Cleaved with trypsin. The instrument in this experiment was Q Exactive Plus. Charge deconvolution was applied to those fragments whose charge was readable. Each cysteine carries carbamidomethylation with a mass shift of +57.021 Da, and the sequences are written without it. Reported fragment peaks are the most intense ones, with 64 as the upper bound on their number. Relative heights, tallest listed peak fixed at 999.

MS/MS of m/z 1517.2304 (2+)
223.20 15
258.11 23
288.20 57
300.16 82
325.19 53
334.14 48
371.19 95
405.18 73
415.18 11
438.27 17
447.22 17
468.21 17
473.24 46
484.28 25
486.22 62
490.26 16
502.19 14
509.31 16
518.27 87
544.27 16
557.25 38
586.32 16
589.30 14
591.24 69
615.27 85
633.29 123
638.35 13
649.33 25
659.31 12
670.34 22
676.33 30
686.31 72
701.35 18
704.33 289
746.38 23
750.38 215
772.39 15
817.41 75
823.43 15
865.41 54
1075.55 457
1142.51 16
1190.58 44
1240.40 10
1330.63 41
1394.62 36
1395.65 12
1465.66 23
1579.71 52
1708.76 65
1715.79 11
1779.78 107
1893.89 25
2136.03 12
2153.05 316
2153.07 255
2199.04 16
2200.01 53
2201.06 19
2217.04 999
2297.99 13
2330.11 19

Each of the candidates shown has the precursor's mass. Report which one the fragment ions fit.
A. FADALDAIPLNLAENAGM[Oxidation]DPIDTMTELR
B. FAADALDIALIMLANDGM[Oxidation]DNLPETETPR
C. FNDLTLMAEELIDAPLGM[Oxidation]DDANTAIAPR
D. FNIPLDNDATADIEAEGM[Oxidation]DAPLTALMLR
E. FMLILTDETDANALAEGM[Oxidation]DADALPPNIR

Candidate A. b and y ions that find a matching peak: 19 for A, 6 for B, 2 for C, 2 for D and 2 for E.

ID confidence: 99%
Fragment annotation:
2217.04  y20+
1075.55  y9+
2153.05  y20-CH4SO+
704.33  b7+
750.38  y6+
633.29  b6+
1779.78  y16+
371.19  internal ADAL
518.27  b5+
615.27  b6-H2O+
300.16  internal DAL
817.41  b8+
405.18  b4+
686.31  b7-H2O+
1708.76  y15+
288.20  y2+
865.41  y7+
325.19  internal PLN
2200.01  y20-NH3+
1579.71  y14+
334.14  b3+
1190.58  y10+
1330.63  y12-CH4SO+
1394.62  y12+
676.33  a7+
649.33  y5+
258.11  internal ADA
1465.66  y13+
2330.11  y21+
438.27  internal IPLN
509.31  internal PLNLA
490.26  a5+
2199.04  y20-H2O+
638.35  internal PLNLAE
659.31  internal PIDTMT
1715.79  y16-CH4SO+
415.18  internal DALD